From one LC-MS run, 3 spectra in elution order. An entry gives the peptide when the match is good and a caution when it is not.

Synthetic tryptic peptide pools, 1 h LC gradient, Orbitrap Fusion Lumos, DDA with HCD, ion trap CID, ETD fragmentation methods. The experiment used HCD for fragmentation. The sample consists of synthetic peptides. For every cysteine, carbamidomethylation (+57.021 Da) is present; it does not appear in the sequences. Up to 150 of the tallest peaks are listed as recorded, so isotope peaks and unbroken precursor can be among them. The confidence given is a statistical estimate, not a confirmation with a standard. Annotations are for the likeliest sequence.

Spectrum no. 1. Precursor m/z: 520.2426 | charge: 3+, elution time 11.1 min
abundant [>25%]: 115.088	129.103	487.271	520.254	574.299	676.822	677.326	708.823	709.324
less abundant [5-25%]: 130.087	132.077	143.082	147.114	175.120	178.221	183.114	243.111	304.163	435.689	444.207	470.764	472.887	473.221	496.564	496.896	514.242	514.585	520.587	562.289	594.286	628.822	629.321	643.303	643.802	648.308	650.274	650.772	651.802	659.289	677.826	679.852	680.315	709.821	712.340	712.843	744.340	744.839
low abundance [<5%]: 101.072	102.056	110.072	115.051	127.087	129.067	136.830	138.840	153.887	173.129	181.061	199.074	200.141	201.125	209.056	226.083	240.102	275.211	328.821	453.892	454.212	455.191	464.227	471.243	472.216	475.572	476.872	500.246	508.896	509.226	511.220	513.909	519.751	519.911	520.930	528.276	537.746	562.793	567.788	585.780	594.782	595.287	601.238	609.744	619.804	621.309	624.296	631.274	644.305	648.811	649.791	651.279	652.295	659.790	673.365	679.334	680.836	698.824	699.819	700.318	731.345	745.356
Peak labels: none
Leading candidate: no peptide assigned

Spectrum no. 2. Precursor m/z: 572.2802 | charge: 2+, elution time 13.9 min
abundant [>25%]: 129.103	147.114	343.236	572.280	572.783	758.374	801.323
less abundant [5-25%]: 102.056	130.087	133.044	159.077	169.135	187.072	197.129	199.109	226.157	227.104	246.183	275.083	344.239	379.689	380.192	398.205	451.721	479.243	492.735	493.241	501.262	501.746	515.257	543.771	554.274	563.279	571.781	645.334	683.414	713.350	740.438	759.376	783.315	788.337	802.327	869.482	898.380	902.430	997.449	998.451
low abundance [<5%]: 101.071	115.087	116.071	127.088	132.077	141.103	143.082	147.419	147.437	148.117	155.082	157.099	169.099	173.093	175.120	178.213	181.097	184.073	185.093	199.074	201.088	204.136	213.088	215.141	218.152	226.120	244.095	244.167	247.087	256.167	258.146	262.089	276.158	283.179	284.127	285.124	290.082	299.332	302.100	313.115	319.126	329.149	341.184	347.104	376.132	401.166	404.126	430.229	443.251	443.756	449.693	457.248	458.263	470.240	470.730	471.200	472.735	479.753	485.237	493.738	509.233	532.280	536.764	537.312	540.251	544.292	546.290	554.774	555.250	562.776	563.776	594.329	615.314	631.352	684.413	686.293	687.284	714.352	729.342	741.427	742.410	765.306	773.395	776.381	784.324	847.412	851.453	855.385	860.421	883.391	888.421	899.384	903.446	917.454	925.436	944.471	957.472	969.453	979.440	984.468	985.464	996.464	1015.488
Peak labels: none
Leading candidate: unidentified

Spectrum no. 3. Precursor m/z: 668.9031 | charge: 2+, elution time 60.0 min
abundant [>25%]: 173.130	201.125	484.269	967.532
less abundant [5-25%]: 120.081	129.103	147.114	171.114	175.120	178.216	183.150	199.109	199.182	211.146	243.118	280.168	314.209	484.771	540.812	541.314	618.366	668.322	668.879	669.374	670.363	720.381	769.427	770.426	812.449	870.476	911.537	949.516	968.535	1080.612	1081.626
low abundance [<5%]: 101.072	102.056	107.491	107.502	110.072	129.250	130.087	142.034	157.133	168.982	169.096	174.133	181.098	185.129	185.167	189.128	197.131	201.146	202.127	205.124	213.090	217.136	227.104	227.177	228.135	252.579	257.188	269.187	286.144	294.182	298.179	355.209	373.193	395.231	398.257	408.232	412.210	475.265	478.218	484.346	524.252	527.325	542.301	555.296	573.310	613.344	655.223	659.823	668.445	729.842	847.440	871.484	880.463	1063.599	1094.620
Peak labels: none
Leading candidate: no reliable match